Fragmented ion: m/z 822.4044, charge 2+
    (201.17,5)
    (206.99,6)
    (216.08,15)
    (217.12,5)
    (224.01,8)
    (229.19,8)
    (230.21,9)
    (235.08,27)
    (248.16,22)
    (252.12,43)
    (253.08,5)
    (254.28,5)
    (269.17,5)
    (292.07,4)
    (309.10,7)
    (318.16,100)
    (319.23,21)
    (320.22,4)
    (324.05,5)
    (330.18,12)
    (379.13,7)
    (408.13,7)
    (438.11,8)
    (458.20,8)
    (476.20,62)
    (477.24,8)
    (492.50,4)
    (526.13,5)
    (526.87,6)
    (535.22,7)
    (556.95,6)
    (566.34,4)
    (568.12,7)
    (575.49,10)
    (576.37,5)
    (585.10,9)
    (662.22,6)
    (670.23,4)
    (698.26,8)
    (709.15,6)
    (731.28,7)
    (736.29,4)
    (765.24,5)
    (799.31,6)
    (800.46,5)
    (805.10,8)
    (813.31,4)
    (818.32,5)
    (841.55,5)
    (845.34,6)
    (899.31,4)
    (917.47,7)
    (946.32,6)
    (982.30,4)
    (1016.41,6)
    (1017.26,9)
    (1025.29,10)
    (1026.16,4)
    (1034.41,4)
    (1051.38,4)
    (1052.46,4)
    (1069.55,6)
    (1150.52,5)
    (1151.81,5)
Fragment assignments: 224.01 a2, 230.21 y2-H2O, 235.08 b2-NH3, 248.16 y2, 252.12 b2, 292.07 b3-NH3, 309.10 b3, 379.13 y3, 438.11 b4, 458.20 y4-H2O, 476.20 y4, 477.24 y4 isotope, 568.12 b5-NH3, 575.49 y5, 585.10 b5, 662.22 y6, 670.23 a6, 698.26 b6, 799.31 y7, 845.34 b7, 946.32 y8, 982.30 b8, 1051.38 b9-H2O, 1052.46 b9-NH3, 1069.55 b9, 1150.52 b10-H2O
Ranking:
- NHGEFLFHSVPMTK (99%)
PTMs: none
Theoretical neutral mass: 1642.7926 Da
Precursor error: +1.0 ppm
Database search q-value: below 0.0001
Protein: Putative L,D-transpeptidase YciB (yciB, C0SP99)
Position in protein: 137-150
Organism: Bacillus subtilis
Neutral mass: 1642.794 Da

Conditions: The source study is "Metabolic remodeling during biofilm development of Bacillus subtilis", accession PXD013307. The sample material stems from Bacillus subtilis subsp. subtilis NCIB 3610 = ATCC 6051 = DSM 10. The sample: strain: NCIB 3610; material: pellicle biofilm cells; time: 28 h. Enzyme used for proteolysis: trypsin. Precursor fragmentation: HCD. Fragment tolerance: 0.5 m/z.